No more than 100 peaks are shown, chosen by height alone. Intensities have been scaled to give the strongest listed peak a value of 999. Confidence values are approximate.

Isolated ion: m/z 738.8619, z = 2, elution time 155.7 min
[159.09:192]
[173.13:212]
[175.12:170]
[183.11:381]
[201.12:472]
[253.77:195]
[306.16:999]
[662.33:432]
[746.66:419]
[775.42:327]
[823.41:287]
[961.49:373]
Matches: {"VTADEWILQDMR": 0.99}
Modifications: none
Molecular formula: C64H101N17O21S
Precursor mass error: +0.9 ppm
Bond coverage: 6 of 11
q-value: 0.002
Observed mass: 1475.709 Da
Stretches of unproven order: V1-T2, A3-E5, L8-D10
Explained peaks: 159.09 is imm(W); 173.13 is a2; 175.12 is y1; 183.11 is b2-H2O; 201.12 is b2; 306.16 is y2; 662.33 is y5; 775.42 is y6; 961.49 is y7

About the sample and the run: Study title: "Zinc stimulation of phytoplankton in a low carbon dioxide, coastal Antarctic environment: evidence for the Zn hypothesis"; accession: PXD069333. Digest: trypsin. Data acquired on Orbitrap Fusion.